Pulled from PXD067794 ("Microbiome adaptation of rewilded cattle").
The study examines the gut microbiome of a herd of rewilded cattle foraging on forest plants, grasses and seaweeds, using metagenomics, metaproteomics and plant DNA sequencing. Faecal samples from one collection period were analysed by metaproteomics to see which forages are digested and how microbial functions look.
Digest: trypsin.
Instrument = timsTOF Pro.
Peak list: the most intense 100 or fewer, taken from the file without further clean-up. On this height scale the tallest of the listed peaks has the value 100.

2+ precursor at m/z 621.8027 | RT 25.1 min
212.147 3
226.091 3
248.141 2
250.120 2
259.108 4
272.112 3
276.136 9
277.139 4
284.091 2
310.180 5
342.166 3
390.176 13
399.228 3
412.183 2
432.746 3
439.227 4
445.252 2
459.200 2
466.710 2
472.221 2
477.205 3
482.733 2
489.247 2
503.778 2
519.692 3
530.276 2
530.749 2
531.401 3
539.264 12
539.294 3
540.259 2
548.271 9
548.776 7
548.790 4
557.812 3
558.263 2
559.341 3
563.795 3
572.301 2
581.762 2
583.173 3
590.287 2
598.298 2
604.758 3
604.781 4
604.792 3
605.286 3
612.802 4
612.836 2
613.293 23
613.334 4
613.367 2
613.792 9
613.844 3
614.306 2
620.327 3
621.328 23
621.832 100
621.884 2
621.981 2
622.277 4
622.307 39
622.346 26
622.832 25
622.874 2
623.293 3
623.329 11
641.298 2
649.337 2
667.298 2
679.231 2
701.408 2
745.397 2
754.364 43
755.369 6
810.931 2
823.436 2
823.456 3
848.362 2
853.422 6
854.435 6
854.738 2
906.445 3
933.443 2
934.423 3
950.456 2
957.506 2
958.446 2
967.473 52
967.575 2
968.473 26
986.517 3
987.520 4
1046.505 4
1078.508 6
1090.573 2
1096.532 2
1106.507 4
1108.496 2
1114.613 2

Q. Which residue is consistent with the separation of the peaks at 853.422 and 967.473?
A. The gap amounts to 114.051; the matching residue is asparagine (N) at residue mass 114.043.

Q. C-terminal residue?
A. Lysine, K.

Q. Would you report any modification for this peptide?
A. No, none.

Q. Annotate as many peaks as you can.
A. 310.180 y2 +YK, 439.227 y3 +E, 754.364 y6 +SEV, 853.422 y7 +V, 967.473 y8 +N, 548.271 y9 2+ +Q, 276.136 b2 +FQ, 390.176 b3 +N, 489.247 b4 +V, 933.443 b8, 950.456 y8-NH3, 1078.508 y9-NH3, 539.264 y9-H2O 2+, 259.108 b2-NH3, 472.221 b4-NH3, 558.263 b5-H2O, 248.141 a2, 612.802 p-H2O 2+, 613.293 p-NH3 2+, 548.776 y9 2+ iso1, 613.792 p-NH3 2+ iso1, 755.369 y6 iso1, 968.473 y8 iso1

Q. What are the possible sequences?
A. FQNVSEVEYK (99%)

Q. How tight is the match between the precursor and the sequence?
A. m/z (calc) = 621.8037; error = -1.6 ppm.

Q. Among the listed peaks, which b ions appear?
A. b2, b3, b4 and b8.

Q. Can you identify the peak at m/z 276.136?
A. At m/z 276.136 the ion is b2, which denotes the first 2 residues (FQ), charge 1+.

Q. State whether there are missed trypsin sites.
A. None.